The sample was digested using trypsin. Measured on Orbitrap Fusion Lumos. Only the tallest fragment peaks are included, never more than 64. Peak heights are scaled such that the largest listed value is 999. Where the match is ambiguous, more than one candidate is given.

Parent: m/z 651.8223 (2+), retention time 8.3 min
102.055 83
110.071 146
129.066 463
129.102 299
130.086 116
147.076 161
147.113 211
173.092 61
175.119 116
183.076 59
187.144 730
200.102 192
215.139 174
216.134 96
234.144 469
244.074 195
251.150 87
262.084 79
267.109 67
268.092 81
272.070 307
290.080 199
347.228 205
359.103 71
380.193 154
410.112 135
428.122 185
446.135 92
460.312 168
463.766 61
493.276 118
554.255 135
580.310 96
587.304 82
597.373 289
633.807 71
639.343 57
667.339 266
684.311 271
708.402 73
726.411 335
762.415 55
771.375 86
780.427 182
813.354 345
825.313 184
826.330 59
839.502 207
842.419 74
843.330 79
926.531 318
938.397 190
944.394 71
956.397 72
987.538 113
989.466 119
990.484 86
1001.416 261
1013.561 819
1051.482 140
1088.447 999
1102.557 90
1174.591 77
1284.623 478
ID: EC(cam)SSLEHLLSK (very strong, 99%)
Precursor error: +1.1 ppm
Matched intensity: 46%
Bond coverage: 10 of 10
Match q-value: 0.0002
Order not shown by the fragments: none
Ions assigned: {"a1": 102.055, "Imm-H": 110.071, "y1-H2O": 129.102, "y1-NH3": 130.086, "y1": 147.113, "y2-H2O": 216.134, "y2": 234.144, "internal HL": 251.150, "a2": 262.084, "internal EH": 267.109, "b2-H2O": 272.070, "b2": 290.080, "y3": 347.228, "b3-H2O": 359.103, "internal LEH": 380.193, "b4-H2O": 446.135, "y4": 460.312, "y8(2+)": 463.766, "internal LEHL": 493.276, "y10(2+)": 587.304, "y5": 597.373, "y6-H2O": 708.402, "y6": 726.411, "b7-H2O": 825.313, "y7": 839.502, "b7": 843.330, "y8": 926.531, "b8-H2O": 938.397, "y9": 1013.561, "b9-H2O": 1051.482}